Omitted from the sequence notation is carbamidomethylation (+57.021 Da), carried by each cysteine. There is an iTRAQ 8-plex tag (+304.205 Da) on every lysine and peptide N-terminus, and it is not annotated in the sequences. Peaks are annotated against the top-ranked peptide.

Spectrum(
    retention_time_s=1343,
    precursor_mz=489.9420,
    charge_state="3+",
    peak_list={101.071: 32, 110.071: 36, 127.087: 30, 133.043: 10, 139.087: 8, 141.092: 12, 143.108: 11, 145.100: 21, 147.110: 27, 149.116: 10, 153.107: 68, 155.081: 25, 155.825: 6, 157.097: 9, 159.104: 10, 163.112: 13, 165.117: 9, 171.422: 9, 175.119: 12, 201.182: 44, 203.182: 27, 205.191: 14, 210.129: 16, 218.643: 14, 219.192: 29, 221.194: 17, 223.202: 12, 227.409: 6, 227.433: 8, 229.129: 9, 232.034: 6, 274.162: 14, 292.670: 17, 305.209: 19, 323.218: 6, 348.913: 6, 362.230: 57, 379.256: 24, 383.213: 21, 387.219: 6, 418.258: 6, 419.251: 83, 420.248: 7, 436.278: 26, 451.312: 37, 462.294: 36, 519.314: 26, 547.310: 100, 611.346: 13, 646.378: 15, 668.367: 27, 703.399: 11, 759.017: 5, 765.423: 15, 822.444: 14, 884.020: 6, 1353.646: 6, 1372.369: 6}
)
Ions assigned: 451.312 y1, 611.346 y2, 668.367 y3, 765.423 y4, 383.213 y4^2, 822.444 y5, 419.251 b1, 547.310 b2, 646.378 b3, 703.399 b4, 519.314 a2, 101.071 immonium Q, 133.043 immonium C(cam), 305.209 cleaved tag
Plausible peptides:
1) NQVGPGCK: 0.99
Elemental formula: C48[13C]14H106N18[15N]2O18S
Calculated mass: 1466.8125 Da
Mass error: -5.7 ppm
Explained intensity: 36%
Bonds covered: 7 of 7
Neutral mass: 1466.804 Da

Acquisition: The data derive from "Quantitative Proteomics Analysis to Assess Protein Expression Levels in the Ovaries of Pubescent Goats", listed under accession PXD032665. Sampled organism(s): Capra hircus. Peptides were produced with trypsin as the protease. MS/MS acquired on Q Exactive HF.